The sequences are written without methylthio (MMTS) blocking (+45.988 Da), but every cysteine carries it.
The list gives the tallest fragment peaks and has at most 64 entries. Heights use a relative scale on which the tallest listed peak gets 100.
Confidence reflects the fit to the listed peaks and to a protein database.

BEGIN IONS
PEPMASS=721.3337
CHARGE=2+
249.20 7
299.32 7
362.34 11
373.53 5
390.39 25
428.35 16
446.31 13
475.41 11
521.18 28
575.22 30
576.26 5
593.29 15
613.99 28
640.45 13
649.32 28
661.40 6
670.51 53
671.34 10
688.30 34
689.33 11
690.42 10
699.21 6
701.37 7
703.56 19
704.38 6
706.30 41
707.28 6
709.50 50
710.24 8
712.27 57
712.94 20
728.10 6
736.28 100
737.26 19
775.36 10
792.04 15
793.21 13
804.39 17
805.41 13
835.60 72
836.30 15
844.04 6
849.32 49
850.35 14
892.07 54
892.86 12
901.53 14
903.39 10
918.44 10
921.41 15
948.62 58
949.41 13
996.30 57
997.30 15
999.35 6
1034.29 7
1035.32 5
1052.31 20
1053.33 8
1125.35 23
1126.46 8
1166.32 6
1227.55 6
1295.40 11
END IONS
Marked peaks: 390.39 y3 +NEK, 521.18 y4 +M, 649.32 y5 +Q, 736.28 y6 +S, 849.32 y7 +L, 996.30 y8 +F, 1125.35 y9 +E, 446.31 b5, 593.29 b6 +F, 706.30 b7 +L, 921.41 b9 +SQ, 1052.31 b10 +M, 1166.32 b11 +N, 1295.40 b12 +E, 640.45 y11-H2O++, 299.32 b4-H2O, 575.22 b6-H2O, 688.30 b7-H2O, 775.36 b8-H2O, 903.39 b9-H2O, 1034.29 b10-H2O, 712.27 p-H2O++, 576.26 b6-H2O isotope, 689.33 b7-H2O isotope, 707.28 b7 isotope, 737.26 y6 isotope, 850.35 y7 isotope, 997.30 y8 isotope, 1053.33 b10 isotope, 1126.46 y9 isotope
Match: SGTAEFLSQMNEK
Reliability: 0.99
Explained intensity: 53% | Cleavages seen: 9 of 12 | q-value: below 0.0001 | Protein: Heat shock protein 83 (BEMITA_LOCUS7799, A0A7S5HG21) | Protein positions: 172-184 | Protein's organism: Bemisia tabaci | Residues whose order the peaks leave open: S1-A4

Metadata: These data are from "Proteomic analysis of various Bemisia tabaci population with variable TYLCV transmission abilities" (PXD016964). Species sampled: Bemisia tabaci. Sample details: material: whole adult insects; medium: cotton seedlings. Cleaved with trypsin. The peptides were measured on LTQ Orbitrap Velos. Fragments were measured at unit resolution, so match them within 0.5 m/z.